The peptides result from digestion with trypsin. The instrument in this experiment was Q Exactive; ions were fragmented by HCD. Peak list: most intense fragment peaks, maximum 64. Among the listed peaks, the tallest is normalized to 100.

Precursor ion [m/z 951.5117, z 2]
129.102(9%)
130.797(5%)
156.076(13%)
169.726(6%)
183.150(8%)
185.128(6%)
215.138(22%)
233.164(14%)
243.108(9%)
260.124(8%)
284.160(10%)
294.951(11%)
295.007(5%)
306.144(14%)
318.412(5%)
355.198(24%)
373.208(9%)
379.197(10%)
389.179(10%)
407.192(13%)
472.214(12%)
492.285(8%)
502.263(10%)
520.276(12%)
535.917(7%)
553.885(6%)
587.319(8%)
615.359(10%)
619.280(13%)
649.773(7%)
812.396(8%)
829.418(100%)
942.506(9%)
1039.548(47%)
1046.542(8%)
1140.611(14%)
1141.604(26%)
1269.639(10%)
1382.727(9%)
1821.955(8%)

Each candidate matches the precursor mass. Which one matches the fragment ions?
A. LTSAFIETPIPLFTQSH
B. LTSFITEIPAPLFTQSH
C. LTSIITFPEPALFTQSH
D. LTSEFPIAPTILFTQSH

The answer is LTSAFIETPIPLFTQSH, option A.

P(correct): 0.99
Peak labels: y1 +H at 156.076, y2 +S at 243.108, y4 +TQ at 472.214, y5 +F at 619.280, y7 +PL at 829.418, y8 +I at 942.506, y9 +P at 1039.548, y10 +T at 1140.611, y11 +E at 1269.639, y12 +I at 1382.727, b2 +LT at 215.138, b4 +SA at 373.208, b5 +F at 520.276, y7-NH3 at 812.396, b3-H2O at 284.160, b4-H2O at 355.198, b5-H2O at 502.263, internal-TSA at 260.124, internal-SAF at 306.144, internal-TSAF at 407.192, internal-PLFTQ at 587.319